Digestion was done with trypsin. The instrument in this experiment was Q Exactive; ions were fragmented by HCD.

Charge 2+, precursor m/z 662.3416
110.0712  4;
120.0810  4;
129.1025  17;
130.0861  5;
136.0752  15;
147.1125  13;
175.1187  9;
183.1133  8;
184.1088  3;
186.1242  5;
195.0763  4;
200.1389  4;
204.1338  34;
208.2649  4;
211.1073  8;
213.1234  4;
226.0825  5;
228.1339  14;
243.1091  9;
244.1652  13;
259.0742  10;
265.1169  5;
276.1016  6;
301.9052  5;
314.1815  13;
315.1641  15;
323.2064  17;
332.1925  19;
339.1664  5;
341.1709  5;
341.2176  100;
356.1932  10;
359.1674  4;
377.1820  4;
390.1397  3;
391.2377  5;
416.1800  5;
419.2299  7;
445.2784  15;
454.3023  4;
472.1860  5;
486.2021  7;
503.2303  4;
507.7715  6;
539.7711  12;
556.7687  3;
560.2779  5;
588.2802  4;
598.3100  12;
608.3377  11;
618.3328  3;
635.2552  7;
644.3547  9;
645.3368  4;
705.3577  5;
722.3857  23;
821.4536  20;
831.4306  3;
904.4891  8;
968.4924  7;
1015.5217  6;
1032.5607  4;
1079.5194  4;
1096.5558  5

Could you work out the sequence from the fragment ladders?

The precursor's neutral mass is 1322.669 Da, given m/z 662.3416 and charge 2+.

Starting from water plus a proton (19.018), the y series reads from the C-terminus:
y1 147.1125: +128.0947 = K
y2 204.1338: +57.0213 = G
y3 332.1925: +128.0587 = Q
y4 445.2784: +113.0859 = L/I
y5 608.3377: +163.0593 = Y
y6 722.3857: +114.0480 = N
y7 821.4536: +99.0679 = V
y8 968.4924: +147.0388 = M(+15.99)
y9 1096.5558: +128.0634 = Q
Taking the last y ion from MH+ leaves 227.12 = possibly A + R, or L/I + N, or Q + V (order not shown)

Reading from the N-terminal end, the b series starts at a proton (1.007):
b2 228.1339: +227.1266 = possibly A + R, or L/I + N, or Q + V (order not shown)
b3 356.1932: +128.0593 = Q
b4 503.2303: +147.0371 = M(+15.99)

Reading, N- to C-terminus: (227.1266 Da)QM[Oxidation]VNYLQGK (unresolved stretches are given as masses). L stands for leucine or isoleucine, which have the same mass.

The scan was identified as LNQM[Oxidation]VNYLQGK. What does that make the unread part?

Gap 227.1266 -> LN (227.127)
The whole peptide comes to 1322.665 Da, against 1322.669 measured.

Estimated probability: 0.99
Interpreted peaks: y1-H2O at 129.1025 | y1-NH3 at 130.0861 | immonium Y at 136.0752 | y1 at 147.1125 | y2-H2O at 186.1242 | a2 at 200.1389 | y2 at 204.1338 | b2-NH3 at 211.1073 | b2 at 228.1339 | y3-H2O at 314.1815 | y3-NH3 at 315.1641 | y3 at 332.1925 | b3-NH3 at 339.1664 | b3 at 356.1932 | internal VNY at 377.1820 | y4 at 445.2784 | b4-NH3 at 486.2021 | b4 at 503.2303 | y5 at 608.3377 | y6-NH3 at 705.3577 | y6 at 722.3857 | y7 at 821.4536 | y8-CH4SO at 904.4891 | y8 at 968.4924 | y9-NH3 at 1079.5194 | y9 at 1096.5558